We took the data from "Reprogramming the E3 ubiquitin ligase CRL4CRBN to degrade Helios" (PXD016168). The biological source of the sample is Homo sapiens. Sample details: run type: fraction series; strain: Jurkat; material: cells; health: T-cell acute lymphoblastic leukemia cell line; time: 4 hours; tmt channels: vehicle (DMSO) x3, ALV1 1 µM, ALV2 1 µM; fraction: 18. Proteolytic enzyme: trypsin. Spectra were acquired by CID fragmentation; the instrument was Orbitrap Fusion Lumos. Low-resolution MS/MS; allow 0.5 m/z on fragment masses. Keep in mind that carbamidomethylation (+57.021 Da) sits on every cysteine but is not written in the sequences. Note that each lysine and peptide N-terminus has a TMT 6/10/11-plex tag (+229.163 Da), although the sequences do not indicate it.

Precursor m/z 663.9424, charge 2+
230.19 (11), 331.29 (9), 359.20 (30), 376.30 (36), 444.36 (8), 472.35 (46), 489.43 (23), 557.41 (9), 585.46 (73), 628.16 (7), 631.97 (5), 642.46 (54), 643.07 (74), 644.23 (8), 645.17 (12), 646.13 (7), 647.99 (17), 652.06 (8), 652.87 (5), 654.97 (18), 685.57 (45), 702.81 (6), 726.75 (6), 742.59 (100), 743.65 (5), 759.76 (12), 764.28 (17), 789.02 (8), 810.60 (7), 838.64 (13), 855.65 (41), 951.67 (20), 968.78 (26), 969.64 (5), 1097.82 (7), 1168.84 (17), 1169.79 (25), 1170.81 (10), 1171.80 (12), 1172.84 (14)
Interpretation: ELLGPVLK (99%)
PTMs: only the fixed ones
Error: +1.1 ppm
Explained intensity: 66%
Cleavages seen: 6 of 7
Measured neutral mass: 1325.870 Da
Annotated peaks: 331.29 is a1, 359.20 is b1, 376.30 is y1, 444.36 is a2, 472.35 is b2, 489.43 is y2, 557.41 is a3, 585.46 is b3, 642.46 is b4, 654.97 is prec-H2O^2+, 685.57 is y4, 742.59 is y5, 743.65 is y5 iso1, 810.60 is a6, 838.64 is b6 or y6-NH3, 855.65 is y6, 951.67 is b7, 968.78 is y7, 969.64 is y7 iso1